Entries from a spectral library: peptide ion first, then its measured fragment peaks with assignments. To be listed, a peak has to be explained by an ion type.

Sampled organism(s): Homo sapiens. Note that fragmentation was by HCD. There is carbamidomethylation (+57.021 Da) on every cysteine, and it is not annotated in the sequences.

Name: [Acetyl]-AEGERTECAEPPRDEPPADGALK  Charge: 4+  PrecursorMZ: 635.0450
102.055 0.724 = imm E | 114.055 0.304 = b1 | 129.102 0.320 = y1-H2O | 130.086 0.155 = y1-NH3 | 133.043 0.138 = imm C(cam) |
147.113 0.351 = y1 | 187.071 0.092 = int(EG) | 201.086 0.087 = int(AE) | 217.081 0.075 = int(DE-CO) | 243.096 0.135 = b2 |
244.093 0.067 = int(ADG) | 245.076 0.068 = int(DE) | 260.196 0.188 = y2 | 384.714 0.074 = y8++ | 388.256 0.169 = y4 |
454.905 0.115 = y13+++ | 503.277 0.066 = y5 | 595.282 0.090 = int(PPRDE) | 671.368 0.106 = y7 | 681.853 1.000 = y13++ |
737.361 0.089 = y14-H2O++ | 746.374 0.137 = y14++ | 746.687 0.098 = y20+++ | 765.688 0.735 = y21+++ | 768.416 0.085 = y8 |
781.902 0.147 = y15++ | 808.713 0.314 = y22+++ | 815.362 0.145 = b7 | 861.910 0.149 = y16++ | 885.375 0.125 = b15++ |
975.399 0.076 = b8 | 1018.421 0.098 = a9 | 1046.419 0.100 = b9
Probability: 0.99

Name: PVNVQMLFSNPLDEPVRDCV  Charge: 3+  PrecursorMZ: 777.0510
101.072 0.035 = imm Q | 104.053 0.069 = imm M | 120.081 0.389 = imm F | 169.134 0.162 = a2 | 183.150 0.214 = int(PL-CO) |
197.129 0.078 = b2 | 202.082 0.043 = int(SN) | 211.145 0.094 = int(PL) | 261.160 0.033 = int(LF) | 311.172 0.202 = b3 |
326.171 0.255 = int(PLD) | 342.178 0.051 = int(NVQ) | 349.152 0.035 = int(FSN) | 373.188 0.096 = y6++ | 382.246 0.071 = a4 |
410.240 0.155 = b4 | 455.215 0.102 = int(PLDE) | 473.219 0.061 = int(NVQM) | 521.270 0.049 = b5-NH3 | 538.299 0.251 = b5 |
549.245 0.117 = y4 | 591.285 0.033 = y10-H2O++ | 600.290 0.205 = y10++ | 648.313 0.049 = y5 | 652.311 0.078 = b6-NH3 |
669.339 0.389 = b6 | 728.335 0.041 = y6-NH3 | 745.366 0.901 = y6 | 754.430 0.035 = a7 | 765.397 0.148 = b7-NH3 |
782.423 0.281 = b7 | 856.398 0.134 = y7-H2O | 874.409 0.540 = y7 | 912.469 0.057 = b8-NH3 | 929.494 0.104 = b8 |
971.425 0.068 = y8-H2O | 972.411 0.044 = y8-NH3 | 989.436 1.000 = y8 | 998.510 0.045 = b9-H2O | 999.521 0.055 = b9-H2O 13C |
1016.522 0.038 = b9 | 1102.519 0.221 = y9 | 1112.549 0.054 = b10-H2O | 1113.544 0.085 = b10-NH3 | 1130.569 0.107 = b10 |
1181.561 0.040 = y10-H2O | 1199.574 0.406 = y10 | 1313.622 0.045 = y11 | 1400.650 0.039 = y12
Probability: 0.99

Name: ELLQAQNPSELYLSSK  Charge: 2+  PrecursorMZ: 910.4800
129.103 0.119 = y1-H2O | 130.087 0.064 = y1-NH3 | 136.076 0.073 = imm Y | 147.113 0.114 = y1 | 200.103 0.149 = int(QA) |
215.140 0.654 = a2 | 225.124 0.223 = b2-H2O | 234.145 0.172 = y2 | 242.150 0.539 = int(LQ) | 243.110 0.048 = int(QN) |
243.134 0.539 = b2 | 296.125 0.072 = int(PSE-H2O) | 313.187 0.096 = int(LQA) | 314.138 0.077 = int(PSE) | 321.177 0.436 = y3 |
328.162 0.064 = int(QAQ) | 338.208 0.308 = b3-H2O | 355.234 0.136 = int(LLQ) | 356.217 0.093 = b3 | 427.217 0.102 = int(PSEL) |
434.262 0.297 = y4 | 466.266 0.155 = b4-H2O | 537.305 0.215 = b5-H2O | 555.316 0.065 = b5 | 590.282 0.095 = int(PSELY) |
597.326 0.318 = y5 | 703.369 0.108 = int(PSELYL) | 710.410 0.216 = y6 | 723.869 0.058 = y13-H2O++ | 839.456 0.073 = y7 |
926.481 0.083 = y8 | 1005.531 0.091 = y9-H2O | 1023.538 1.000 = y9 | 1120.559 0.055 = y10-NH3 | 1137.579 0.297 = y10 |
1248.613 0.129 = y11-NH3 | 1265.636 0.103 = y11 | 1336.676 0.252 = y12 | 1447.715 0.060 = y13-NH3
Probability: 0.99